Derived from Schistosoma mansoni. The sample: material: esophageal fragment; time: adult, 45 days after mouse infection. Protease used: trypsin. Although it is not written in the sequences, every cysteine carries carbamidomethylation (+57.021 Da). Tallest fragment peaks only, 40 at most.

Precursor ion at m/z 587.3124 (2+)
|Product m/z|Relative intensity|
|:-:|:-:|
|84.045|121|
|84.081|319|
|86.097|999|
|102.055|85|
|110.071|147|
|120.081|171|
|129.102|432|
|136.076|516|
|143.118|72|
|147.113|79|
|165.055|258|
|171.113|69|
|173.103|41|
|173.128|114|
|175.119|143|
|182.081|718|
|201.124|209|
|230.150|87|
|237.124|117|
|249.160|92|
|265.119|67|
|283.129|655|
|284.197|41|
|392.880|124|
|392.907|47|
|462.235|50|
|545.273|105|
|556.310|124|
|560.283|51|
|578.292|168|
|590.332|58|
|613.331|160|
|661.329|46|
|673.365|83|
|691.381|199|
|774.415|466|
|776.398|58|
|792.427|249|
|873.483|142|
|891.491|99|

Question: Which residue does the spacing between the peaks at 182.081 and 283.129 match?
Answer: The spacing comes out at 101.048. That corresponds to threonine (T), residue mass 101.048.

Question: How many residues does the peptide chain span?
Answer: Peptide length = 11 residues.

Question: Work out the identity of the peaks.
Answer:
L/I immonium	86.097
y1	182.081
y2	283.129
Y immonium	136.076
b8-18	774.415
K-17 immonium	84.081
b8	792.427
internal TV	201.124
b7	691.381
F immonium	120.081
b6	578.292
b9-18	873.483
internal TV-28	173.128
b9	891.491
b2	230.150
b7-18	673.365
y2-18	265.119
b6-18	560.283

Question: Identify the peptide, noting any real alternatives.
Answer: TKGGSFLTVTY
Certainty: 99%